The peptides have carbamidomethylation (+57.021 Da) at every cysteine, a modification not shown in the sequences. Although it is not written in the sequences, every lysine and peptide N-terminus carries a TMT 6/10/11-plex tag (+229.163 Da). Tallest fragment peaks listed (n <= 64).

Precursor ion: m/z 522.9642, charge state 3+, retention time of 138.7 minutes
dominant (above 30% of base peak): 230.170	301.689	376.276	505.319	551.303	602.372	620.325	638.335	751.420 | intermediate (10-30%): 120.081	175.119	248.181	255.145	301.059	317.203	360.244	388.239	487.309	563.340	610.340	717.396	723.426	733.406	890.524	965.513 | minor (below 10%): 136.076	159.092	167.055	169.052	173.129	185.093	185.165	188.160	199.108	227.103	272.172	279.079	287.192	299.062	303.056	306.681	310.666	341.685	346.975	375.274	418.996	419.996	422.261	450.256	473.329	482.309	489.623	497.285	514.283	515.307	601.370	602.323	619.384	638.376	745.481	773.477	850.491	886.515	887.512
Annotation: {"y1 +K": 376.276, "y2 +E": 505.319, "y3 +P": 602.372, "y3++": 301.689, "y4 +D": 717.396, "b1 +S": 317.203, "b2 +A": 388.239, "b3 +Y": 551.303, "b4 +S": 638.335, "b5 +L": 751.420, "b6 +V": 850.491, "b7 +D": 965.513, "y2-H2O": 487.309, "b4-H2O": 620.325, "b5-H2O": 733.406, "a2": 360.244, "a4": 610.340, "a5": 723.426, "internal PE-CO": 199.108, "internal PE": 227.103, "Imm-Y": 136.076, "cleaved tag": 230.170}
Proposed peptide: SAYSLVDPEK
Conf.: confident, 99%
Precursor mass error: +0.1 ppm | Explained intensity: 75% | Bond coverage: 9 of 9 | Cleavage: one end was not made by the enzyme

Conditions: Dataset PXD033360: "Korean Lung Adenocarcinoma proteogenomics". The material is from Homo sapiens. Cleaved with trypsin. Measured on Q Exactive (HCD).